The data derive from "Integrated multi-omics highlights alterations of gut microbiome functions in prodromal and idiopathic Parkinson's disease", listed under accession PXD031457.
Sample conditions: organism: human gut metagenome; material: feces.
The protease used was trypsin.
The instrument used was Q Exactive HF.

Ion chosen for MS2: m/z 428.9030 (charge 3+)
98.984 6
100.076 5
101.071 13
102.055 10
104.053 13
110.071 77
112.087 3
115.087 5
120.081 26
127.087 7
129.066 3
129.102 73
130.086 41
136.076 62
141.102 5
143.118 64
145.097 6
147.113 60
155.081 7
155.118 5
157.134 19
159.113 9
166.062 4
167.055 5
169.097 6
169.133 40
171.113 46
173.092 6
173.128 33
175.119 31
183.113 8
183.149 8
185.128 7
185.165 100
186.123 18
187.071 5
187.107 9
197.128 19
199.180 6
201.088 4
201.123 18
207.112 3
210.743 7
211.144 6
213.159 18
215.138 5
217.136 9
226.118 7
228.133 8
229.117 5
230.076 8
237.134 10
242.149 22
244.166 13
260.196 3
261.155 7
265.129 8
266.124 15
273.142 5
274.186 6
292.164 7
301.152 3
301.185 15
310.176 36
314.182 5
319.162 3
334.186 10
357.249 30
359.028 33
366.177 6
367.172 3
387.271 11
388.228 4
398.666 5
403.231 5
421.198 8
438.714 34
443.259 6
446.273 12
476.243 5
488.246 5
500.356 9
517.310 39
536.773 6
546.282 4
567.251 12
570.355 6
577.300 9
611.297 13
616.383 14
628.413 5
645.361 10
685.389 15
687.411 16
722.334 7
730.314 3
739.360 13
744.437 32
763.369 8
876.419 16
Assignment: LVPVHQTAEYK
Certainty: very high, 99%
Share of listed intensity explained: 40%
Bonds covered: 8 of 10
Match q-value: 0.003
Specificity: one end was not made by the enzyme
Matched peaks: [(185.165, "a2"), (110.071, "H immonium"), (129.102, "y1-H2O"), (136.076, "Y immonium"), (147.113, "y1"), (130.086, "y1-NH3"), (310.176, "y2"), (438.714, "y7^2"), (213.159, "b2"), (876.419, "y7"), (101.071, "Q immonium"), (739.360, "y6"), (611.297, "y5"), (102.055, "E immonium"), (334.186, "int(PVH)"), (577.300, "y10-H2O^2"), (292.164, "y2-H2O"), (722.334, "y6-NH3"), (536.773, "y9^2"), (488.246, "y8^2"), (388.228, "b7^2"), (301.152, "int(QTA)"), (367.172, "int(HQT)")]